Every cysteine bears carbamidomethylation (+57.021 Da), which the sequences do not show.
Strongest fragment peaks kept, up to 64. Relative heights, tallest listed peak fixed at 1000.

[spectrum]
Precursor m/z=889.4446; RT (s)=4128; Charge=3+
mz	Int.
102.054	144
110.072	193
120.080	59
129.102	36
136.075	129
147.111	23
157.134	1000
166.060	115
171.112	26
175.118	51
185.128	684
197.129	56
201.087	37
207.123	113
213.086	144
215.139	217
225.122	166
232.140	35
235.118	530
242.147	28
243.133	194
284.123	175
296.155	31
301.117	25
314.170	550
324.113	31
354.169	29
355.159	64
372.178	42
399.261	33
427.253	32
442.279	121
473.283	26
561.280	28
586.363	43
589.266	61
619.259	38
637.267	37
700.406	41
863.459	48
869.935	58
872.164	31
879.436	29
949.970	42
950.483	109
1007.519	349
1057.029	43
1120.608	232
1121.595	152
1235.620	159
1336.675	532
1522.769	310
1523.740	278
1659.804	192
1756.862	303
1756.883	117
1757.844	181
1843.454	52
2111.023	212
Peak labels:
175.12,y1+
232.14,y2+
473.28,y4+
586.36,y5+
700.41,y6+
863.46,y7+
1120.61,y10+
1235.62,y11+
1336.68,y12+
1522.77,y13+
1756.88,y15+
949.97,y17++
2111.02,y19+
185.13,b2+
314.17,b3+
427.25,b4+
1007.52,b10+
1659.80,b15+
869.94,y15-H2O++
296.16,b3-H2O+
157.13,a2+
399.26,a4+
171.11,LG internal
207.12,PH-CO internal
213.09,PD internal
215.14,IE-CO internal
225.12,IE-H2O internal
235.12,PH internal
242.15,LQ internal
243.13,IE internal
284.12,PDA internal
355.16,PDAA internal
372.18,ELE internal
637.27,PHWTD internal
102.05,imm(E)
110.07,imm(H)
136.08,imm(Y)
Proposed sequence: AIELEPDAAPHWTDLGSYNLQIGR (very high)
Modified residues: none; Calculated mass: 2665.3136 Da; Share of listed intensity explained: 79%; Precursor neutral mass: 2665.312 Da; Residues the ladder does not order: A1-I2, P6-D7, G16-S17, Q21-I22

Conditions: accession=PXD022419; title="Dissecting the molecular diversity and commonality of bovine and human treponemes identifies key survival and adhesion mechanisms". The sample: material: cell pellet. Protease for the digest: trypsin. The mass spectrometer was Q Exactive.